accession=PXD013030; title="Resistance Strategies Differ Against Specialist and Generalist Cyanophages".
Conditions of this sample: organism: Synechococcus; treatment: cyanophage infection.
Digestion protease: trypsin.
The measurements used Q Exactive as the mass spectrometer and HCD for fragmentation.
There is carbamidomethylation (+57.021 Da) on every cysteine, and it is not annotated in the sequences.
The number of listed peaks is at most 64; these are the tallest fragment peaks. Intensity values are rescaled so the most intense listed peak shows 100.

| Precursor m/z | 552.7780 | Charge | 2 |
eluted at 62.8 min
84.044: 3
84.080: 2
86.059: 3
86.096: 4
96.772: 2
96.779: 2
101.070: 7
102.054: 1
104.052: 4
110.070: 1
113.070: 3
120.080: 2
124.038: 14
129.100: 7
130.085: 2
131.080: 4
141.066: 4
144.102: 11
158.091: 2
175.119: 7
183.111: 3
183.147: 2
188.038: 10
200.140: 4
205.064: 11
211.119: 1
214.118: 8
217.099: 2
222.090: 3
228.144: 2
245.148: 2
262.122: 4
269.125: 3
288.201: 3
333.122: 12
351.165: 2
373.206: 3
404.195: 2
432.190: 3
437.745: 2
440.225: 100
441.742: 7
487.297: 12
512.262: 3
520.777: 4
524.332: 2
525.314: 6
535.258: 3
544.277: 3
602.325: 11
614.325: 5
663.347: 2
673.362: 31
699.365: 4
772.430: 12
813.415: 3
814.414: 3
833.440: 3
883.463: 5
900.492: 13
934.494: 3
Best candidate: GM[+15.9949]QVADAQLR 99%
Matched intensity: 40% | Bond coverage: 7 of 9 | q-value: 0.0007 | Neutral mass: 1103.541 Da | Residues whose order the peaks leave open: G1-M2, A7-Q8
Marked peaks: 175.119 [y1], 288.201 [y2], 487.297 [y4], 602.325 [y5], 673.362 [y6], 772.430 [y7], 900.492 [y8], 205.064 [b2], 333.122 [b3], 432.190 [b4], 158.091 [y1-NH3], 883.463 [y8-NH3], 441.742 [y8-H2O++], 141.066 [b2-CH4SO], 269.125 [b3-CH4SO], 404.195 [a4], 520.777 [precursor-CH4SO++], 84.044 [immonium Q-NH3], 86.096 [immonium L/I], 101.070 [immonium Q], 104.052 [immonium M]